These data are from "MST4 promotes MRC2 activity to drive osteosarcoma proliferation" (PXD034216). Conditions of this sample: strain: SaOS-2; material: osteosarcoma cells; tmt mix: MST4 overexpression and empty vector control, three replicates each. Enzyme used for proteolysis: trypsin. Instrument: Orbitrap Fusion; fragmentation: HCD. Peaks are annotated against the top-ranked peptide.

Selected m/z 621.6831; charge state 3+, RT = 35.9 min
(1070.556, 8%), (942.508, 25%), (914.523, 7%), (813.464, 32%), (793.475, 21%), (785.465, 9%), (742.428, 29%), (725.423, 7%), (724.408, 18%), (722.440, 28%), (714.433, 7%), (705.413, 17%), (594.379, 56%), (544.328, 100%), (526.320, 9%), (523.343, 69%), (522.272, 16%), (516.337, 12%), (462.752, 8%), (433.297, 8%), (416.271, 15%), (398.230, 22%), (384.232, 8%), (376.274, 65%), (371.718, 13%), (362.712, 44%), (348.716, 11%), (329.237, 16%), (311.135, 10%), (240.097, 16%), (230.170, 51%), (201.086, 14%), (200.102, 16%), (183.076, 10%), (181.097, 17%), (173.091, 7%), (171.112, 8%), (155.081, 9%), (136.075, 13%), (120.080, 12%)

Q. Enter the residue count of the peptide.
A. Residue count: 13.

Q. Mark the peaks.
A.
* 376.27 = y1
* 523.34 = y2
* 594.38 = y3
* 722.44 = y4
* 793.48 = y5
* 329.24 = b1
* 416.27 = b2
* 544.33 = b3
* 742.43 = b5
* 813.46 = b6
* 942.51 = b7
* 1070.56 = b8
* 705.41 = y4-NH3
* 526.32 = b3-H2O
* 516.34 = a3
* 714.43 = a5
* 785.47 = a6
* 155.08 = int TA-H2O
* 173.09 = int TA
* 183.08 = int AE-H2O
* 200.10 = int QA
* 201.09 = int AE
* 120.08 = imm F
* 230.17 = intact tag

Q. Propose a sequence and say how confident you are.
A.
  [+229.1629]-VSQPTAEQAQAFK[+229.1629] (very strong, 99%)

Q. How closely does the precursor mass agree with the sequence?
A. By calculation the m/z is 621.6841, which means an error of -1.5 ppm.